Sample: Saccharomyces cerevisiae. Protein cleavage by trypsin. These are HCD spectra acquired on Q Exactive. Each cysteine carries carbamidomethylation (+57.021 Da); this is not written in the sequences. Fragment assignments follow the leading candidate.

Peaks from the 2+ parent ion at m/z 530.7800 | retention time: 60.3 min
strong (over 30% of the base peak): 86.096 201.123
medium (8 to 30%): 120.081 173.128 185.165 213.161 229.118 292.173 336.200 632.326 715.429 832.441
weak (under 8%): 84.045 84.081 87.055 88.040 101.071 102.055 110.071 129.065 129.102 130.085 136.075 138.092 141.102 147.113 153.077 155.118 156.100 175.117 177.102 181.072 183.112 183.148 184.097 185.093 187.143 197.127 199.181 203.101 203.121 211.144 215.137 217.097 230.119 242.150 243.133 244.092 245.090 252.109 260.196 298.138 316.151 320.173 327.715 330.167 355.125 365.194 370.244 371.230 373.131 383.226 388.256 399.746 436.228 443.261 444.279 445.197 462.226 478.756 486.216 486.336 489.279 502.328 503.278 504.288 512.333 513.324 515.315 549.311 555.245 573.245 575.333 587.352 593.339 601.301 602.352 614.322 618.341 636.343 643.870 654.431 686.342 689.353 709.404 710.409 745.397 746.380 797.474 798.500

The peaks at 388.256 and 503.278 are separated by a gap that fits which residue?
Observed 115.022, residue mass 115.027, matched to aspartate (D).

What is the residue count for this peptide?
The peptide is 9 residues long.

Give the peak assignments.
147.113,y1 +K
260.196,y2 +I
388.256,y3 +Q
503.278,y4 +D
632.326,y5 +E
832.441,y7 +SI
229.118,b2 +DL
316.151,b3 +S
129.102,y1-H2O
130.085,y1-NH3
370.244,y3-H2O
371.230,y3-NH3
614.322,y5-H2O
298.138,b3-H2O
88.040,a1
201.123,a2
215.137,internal IE-CO
242.150,internal QI
243.133,internal IE
244.092,internal DQ
330.167,internal SIE
486.216,internal IEDQ
84.045,imm E-H2O
84.081,imm K-NH3
86.096,imm L/I
101.071,imm Q
102.055,imm E

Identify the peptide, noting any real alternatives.
DLSIEDQIK
Estimated confidence: high, 99%